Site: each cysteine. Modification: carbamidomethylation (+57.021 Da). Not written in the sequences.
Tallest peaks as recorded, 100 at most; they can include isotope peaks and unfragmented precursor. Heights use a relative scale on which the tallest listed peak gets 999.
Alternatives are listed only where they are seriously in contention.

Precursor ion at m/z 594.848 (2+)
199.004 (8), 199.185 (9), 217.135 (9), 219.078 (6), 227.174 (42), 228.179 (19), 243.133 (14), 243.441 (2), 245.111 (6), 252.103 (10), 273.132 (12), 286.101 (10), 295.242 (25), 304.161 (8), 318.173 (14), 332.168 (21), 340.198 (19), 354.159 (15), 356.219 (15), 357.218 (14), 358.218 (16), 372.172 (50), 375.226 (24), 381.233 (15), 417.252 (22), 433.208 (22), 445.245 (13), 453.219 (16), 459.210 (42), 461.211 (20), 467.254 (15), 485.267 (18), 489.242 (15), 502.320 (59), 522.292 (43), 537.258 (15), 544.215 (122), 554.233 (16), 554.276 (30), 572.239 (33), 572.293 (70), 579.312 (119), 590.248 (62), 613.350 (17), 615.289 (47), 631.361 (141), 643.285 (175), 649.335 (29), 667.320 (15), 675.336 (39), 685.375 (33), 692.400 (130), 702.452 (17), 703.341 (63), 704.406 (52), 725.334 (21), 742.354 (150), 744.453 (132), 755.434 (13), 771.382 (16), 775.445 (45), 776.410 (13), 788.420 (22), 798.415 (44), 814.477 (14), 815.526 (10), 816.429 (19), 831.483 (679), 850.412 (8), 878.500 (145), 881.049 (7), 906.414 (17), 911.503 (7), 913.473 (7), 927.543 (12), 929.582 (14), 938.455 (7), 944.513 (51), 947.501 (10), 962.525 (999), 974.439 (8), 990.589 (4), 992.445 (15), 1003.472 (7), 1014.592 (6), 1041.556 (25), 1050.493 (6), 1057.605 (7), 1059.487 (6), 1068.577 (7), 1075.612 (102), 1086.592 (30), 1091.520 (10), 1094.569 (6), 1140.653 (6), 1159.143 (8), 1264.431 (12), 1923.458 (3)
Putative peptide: LLMSLEELIK
Match probability: 99%
Modifications: none
Theoretical neutral mass: 1187.6835 Da
Matched intensity: 53%
Bonds covered: 7 of 9
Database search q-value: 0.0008
Protein match: Utrophin (UTRN, P46939)
Species: Homo sapiens
Observed mass: 1187.681 Da
Annotated peaks: 502.320 y4+ | 631.361 y5+ | 744.453 y6+ | 831.483 y7+ | 962.525 y8+ | 1075.612 y9+ | 227.174 b2+ | 358.218 b3+ | 445.245 b4+ | 816.429 b7+ | 613.350 y5-H2O+ | 944.513 y8-H2O+ | 1057.605 y9-H2O+ | 798.415 b7-H2O+ | 911.503 b8-H2O+ | 417.252 a4+ | 788.420 a7+ | 219.078 internal MS | 243.133 internal LE | 356.219 internal ELI | 459.210 internal SLEE

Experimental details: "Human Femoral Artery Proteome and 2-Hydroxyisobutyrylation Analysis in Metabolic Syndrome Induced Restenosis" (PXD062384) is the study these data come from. Sample source (organism): Homo sapiens. Proteolytic enzyme: trypsin. MS used: timsTOF Pro. The software merged each recognised isotope cluster into one peak at charge 1.